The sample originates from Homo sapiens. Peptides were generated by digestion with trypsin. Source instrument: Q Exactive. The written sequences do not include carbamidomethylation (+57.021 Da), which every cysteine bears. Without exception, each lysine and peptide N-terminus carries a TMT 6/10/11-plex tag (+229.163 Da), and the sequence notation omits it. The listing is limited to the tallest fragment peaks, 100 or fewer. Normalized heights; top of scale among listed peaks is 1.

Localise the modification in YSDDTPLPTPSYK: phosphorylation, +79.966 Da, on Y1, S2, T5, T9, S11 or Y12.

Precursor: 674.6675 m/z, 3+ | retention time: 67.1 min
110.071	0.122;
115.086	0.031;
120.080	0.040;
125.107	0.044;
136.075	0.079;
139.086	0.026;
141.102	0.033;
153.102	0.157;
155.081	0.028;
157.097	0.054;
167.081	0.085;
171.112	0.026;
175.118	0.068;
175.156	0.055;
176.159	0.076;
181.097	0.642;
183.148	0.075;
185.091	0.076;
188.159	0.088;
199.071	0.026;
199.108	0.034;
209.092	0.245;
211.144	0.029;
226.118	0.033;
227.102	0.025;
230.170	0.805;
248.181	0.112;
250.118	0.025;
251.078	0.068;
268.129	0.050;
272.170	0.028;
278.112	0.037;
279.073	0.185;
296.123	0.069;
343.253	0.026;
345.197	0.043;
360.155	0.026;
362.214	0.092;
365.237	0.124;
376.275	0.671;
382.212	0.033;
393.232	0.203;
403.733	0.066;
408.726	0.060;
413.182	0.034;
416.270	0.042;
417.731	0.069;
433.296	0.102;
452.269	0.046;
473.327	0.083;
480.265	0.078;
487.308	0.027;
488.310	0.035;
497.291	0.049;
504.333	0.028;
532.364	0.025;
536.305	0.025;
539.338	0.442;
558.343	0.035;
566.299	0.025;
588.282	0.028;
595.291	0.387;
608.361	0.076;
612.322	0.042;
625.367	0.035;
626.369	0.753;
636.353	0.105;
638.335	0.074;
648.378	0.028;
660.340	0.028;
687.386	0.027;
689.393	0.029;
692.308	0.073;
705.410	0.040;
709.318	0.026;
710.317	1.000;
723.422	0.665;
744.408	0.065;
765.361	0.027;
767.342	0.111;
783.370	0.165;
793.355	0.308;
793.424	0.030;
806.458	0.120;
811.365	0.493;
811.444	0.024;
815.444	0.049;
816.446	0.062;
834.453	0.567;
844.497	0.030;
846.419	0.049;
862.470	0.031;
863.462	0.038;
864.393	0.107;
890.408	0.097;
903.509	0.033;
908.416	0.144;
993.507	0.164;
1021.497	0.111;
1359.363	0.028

The location is T9: YSDDTPLPT[+79.9663]PSYK. The evidence from y4++ at 362.214, y3 at 626.369 and y4 at 723.422 fits T9 and not S11. Agreement with y2 at 539.338, y3 at 626.369 and y4 at 723.422 is found for T9 but not for Y12. It is T9, and not T5, that fits b5 at 811.365, b6 at 908.416 and b7 at 1021.497.

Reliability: secure
What each peak is: 376.275 = y1, 539.338 = y2, 626.369 = y3, 723.422 = y4, 362.214 = y4++, 393.232 = b1, 480.265 = b2, 595.291 = b3, 710.317 = b4, 811.365 = b5, 908.416 = b6, 1021.497 = b7, 608.361 = y3-H2O, 705.410 = y4-H2O, 806.458 = y5-H3PO4, 403.733 = y5-H3PO4++, 903.509 = y6-H3PO4, 692.308 = b4-H2O, 793.355 = b5-H2O, 890.408 = b6-H2O, 365.237 = a1, 452.269 = a2, 783.370 = a5, 993.507 = a7, 157.097 = int. PS-CO, 167.081 = int. PS-H2O, 171.112 = int. TP-CO, 181.097 = int. TP-H2O, 183.148 = int. PL-CO, 185.091 = int. PS, 199.108 = int. TP, 211.144 = int. PL, 251.078 = int. PT[+79.9663]-CO, 279.073 = int. PT[+79.9663], 136.075 = immonium Y, 230.170 = intact tag